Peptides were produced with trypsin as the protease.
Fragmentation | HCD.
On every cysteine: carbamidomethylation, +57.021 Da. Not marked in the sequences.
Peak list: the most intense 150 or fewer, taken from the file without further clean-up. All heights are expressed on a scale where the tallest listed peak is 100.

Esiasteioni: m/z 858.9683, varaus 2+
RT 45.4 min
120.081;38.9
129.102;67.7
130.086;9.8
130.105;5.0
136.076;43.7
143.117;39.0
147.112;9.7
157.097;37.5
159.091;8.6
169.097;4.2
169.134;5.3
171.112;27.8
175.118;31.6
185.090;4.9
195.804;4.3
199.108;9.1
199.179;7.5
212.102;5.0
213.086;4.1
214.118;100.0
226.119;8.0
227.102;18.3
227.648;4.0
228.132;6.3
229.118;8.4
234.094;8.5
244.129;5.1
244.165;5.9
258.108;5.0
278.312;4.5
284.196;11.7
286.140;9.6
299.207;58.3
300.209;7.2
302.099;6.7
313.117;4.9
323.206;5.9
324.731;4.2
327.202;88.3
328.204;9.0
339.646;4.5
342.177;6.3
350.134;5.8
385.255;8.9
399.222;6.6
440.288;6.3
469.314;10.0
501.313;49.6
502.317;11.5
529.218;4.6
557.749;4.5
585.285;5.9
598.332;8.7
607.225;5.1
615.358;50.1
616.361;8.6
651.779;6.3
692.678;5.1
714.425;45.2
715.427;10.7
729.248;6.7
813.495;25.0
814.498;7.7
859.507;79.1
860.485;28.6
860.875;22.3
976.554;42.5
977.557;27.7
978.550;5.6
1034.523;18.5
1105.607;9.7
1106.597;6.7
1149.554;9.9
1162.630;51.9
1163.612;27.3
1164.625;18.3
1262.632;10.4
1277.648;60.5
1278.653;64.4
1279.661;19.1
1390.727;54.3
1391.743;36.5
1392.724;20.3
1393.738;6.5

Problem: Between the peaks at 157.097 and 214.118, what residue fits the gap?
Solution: The gap comes to 57.021. The residue that fits is glycine (G), residue mass 57.021.

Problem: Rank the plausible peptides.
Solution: (carb)-IGIIDGEYVVNPTRK
How sure: 0.99
Lower-ranked matches: none in contention

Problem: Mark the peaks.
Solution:
129.10	a1
130.09	y1-NH3
130.11	a1 13C
136.08	imm Y
143.12	internal GI-CO
147.11	y1
157.10	b1
171.11	internal GI
199.11	internal PT
212.10	internal NP
214.12	b2
229.12	internal ID
284.20	internal GII
286.14	internal IDG
299.21	a3
300.21	a3 13C
302.10	internal DGE
327.20	b3
328.20	b3 13C
350.13	internal GEY
399.22	internal GIID
440.29	b4
501.31	y4
502.32	y4 13C
598.33	y5-NH3
615.36	y5
616.36	y5 13C
714.43	y6
715.43	y6 13C
813.50	y7
814.50	y7 13C
976.55	y8
977.56	y8 13C
1105.61	y9
1162.63	y10
1277.65	y11
1278.65	y11 13C
1279.66	y11 13C2
1390.73	y12

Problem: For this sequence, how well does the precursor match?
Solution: A theoretical m/z of 858.9676 puts the error at +0.8 ppm.